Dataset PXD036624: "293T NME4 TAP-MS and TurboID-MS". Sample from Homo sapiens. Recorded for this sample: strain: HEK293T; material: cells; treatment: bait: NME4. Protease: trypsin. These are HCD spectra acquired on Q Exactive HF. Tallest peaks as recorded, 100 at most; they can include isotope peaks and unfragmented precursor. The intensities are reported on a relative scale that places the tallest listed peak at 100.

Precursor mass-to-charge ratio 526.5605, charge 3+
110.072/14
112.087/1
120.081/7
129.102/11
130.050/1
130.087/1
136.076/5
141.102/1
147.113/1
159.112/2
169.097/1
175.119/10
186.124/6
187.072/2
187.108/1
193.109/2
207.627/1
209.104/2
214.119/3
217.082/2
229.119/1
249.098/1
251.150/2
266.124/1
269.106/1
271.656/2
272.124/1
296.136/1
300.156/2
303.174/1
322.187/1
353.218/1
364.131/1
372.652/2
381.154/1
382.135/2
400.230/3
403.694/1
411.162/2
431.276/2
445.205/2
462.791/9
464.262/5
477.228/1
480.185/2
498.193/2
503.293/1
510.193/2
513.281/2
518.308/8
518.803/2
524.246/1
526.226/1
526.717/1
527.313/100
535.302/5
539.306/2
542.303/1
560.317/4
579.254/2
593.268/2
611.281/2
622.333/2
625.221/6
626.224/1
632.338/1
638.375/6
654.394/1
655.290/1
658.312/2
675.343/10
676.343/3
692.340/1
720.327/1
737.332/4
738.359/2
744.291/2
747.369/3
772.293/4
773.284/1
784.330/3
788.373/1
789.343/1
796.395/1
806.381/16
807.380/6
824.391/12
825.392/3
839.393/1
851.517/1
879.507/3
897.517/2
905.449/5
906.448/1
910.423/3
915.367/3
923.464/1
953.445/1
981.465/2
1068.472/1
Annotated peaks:
mz,ion
175.12,y1 +R
431.28,y3 +QK
560.32,y4 +E
675.34,y5 +D
806.38,y6 +M
403.69,y6(2+)
953.45,y7 +F
477.23,y7(2+)
1068.47,y8 +D
445.21,y10(3+) +HQ
382.14,b3 +DEH
510.19,b4 +Q
625.22,b5 +D
772.29,b6 +F
207.63,y3-NH3(2+)
542.30,y4-H2O
271.66,y4-H2O(2+)
658.31,y5-NH3
788.37,y6-H2O
789.34,y6-NH3
364.13,b3-H2O
217.08,a2
744.29,a6
381.15,internal-HQD
110.07,Imm-H
112.09,Imm-R-NH3
120.08,Imm-F
626.22,b5 iso1
676.34,y5 iso1
807.38,y6 iso1
Assignment: DEHQDFMDEQKR
Certainty: 99%
Modifications: none
Formula: C64H96N20O25S
Precursor mass error: +1.3 ppm
Share of listed intensity explained: 29%
Source protein: Small ribosomal subunit protein mS33 (MRPS33, Q9Y291)
Protein positions: 73-84
Organism: Homo sapiens
Stretches of unproven order: D1-E2, Q10-K11
Probably co-isolated: HMEMYADR [z=2] - b2 269.11, y4 524.25, y5 655.29, y6 784.33, y7 915.37